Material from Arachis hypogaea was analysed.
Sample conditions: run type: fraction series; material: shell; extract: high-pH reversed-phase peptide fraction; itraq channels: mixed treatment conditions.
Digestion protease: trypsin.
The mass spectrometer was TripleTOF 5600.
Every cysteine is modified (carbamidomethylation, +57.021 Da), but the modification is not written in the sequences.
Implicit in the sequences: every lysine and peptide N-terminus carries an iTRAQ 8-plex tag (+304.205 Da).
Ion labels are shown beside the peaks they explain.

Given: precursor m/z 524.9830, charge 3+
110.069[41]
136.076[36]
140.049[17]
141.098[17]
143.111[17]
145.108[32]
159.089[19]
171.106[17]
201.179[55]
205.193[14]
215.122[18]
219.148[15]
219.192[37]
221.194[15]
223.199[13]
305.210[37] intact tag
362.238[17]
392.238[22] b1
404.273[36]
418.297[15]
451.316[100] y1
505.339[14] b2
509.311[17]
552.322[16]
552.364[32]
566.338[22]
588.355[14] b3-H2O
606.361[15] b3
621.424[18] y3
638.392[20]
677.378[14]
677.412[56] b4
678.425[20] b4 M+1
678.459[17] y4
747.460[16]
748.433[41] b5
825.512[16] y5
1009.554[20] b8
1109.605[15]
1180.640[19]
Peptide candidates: {"SLTAAFGGLK": "secure"}
Mass error: -14.3 ppm
Backbone bonds with an ion: 9 of 9